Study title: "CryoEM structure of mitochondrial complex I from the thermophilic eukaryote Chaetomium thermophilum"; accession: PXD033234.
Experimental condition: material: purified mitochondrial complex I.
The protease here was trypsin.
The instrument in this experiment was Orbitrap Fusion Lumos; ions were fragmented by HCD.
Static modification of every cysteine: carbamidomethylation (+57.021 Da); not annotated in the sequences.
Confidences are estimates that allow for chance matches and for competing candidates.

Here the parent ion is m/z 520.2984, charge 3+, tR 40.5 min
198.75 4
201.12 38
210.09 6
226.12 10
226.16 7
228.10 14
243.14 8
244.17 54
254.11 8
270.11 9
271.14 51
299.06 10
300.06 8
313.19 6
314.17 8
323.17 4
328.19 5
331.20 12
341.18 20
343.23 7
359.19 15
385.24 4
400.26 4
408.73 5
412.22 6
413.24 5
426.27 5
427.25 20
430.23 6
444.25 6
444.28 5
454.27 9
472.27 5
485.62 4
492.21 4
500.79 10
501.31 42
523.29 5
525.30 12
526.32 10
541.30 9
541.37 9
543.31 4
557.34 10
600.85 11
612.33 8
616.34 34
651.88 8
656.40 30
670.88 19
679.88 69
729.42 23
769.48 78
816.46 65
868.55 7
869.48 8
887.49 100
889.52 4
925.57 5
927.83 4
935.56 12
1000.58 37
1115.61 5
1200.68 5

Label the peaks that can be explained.
244.17 = y2 | 400.26 = y3 | 501.31 = y4 | 616.34 = y5 | 729.42 = y6 | 816.46 = y7 | 408.73 = y7++ | 887.49 = y8 | 444.25 = y8++ | 1000.58 = y9 | 500.79 = y9++ | 557.34 = y10++ | 600.85 = y11++ | 679.88 = y13++ | 201.12 = b2 | 359.19 = b4 | 226.16 = y2-H2O | 869.48 = y8-H2O | 670.88 = y13-H2O++ | 341.18 = b4-H2O | 541.30 = b6-H2O | 331.20 = a4 | 385.24 = int. SLLA

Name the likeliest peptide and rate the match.
SLGTSLLASIDTRPK (confidence 0.99)
Looks chimeric with: NGVLDVVVPK, charge 2, m/z 520.31; its peaks: 271.14 = b3 | 343.23 = y3 | 541.37 = y5 | 656.40 = y6 | 769.48 = y7 | 868.55 = y8 | 925.57 = y9